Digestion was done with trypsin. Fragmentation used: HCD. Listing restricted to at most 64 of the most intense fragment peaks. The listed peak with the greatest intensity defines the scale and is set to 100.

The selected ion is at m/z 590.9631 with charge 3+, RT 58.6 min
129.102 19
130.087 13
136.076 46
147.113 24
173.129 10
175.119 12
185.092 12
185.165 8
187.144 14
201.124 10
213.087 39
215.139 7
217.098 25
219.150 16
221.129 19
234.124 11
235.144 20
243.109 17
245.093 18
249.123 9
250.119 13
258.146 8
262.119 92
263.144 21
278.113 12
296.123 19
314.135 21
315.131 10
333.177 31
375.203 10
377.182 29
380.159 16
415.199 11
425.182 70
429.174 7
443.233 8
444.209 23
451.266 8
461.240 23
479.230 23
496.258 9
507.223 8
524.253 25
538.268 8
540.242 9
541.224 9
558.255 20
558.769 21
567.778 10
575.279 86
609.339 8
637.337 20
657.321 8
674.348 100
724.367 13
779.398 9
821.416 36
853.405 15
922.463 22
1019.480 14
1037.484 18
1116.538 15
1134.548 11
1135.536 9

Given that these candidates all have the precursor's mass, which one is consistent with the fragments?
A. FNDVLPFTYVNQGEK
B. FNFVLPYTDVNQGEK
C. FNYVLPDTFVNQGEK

Candidate C, FNYVLPDTFVNQGEK. Ion matches (b and y): 6 for A, 6 for B and 14 for C.

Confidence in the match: almost certain, 99%
Interpreted peaks: y1-18 at 129.10, y1-17 at 130.09, immonium Y at 136.08, y1 at 147.11, internal PD-28 at 185.09, internal PD at 213.09, internal TF-28 at 221.13, a2 at 234.12, internal NQ at 243.11, b2-17 at 245.09, internal TF at 249.12, internal NY-28 at 250.12, y2-18 at 258.15, b2 at 262.12, internal NY at 278.11, internal PDT-18 at 296.12, internal PDT at 314.14, internal QGE at 315.13, y3 at 333.18, internal NYV at 377.18, b3 at 425.18, internal NQGE at 429.17, y4-17 at 444.21, y4 at 461.24, a4 at 496.26, b4-17 at 507.22, b4 at 524.25, y5-17 at 558.26, y10-18^2 at 558.77, y10^2 at 567.78, y5 at 575.28, a5 at 609.34, b5 at 637.34, y6-17 at 657.32, y6 at 674.35, y7 at 821.42, y8 at 922.46, y9-18 at 1019.48, y9 at 1037.48, y10-18 at 1116.54, y10 at 1134.55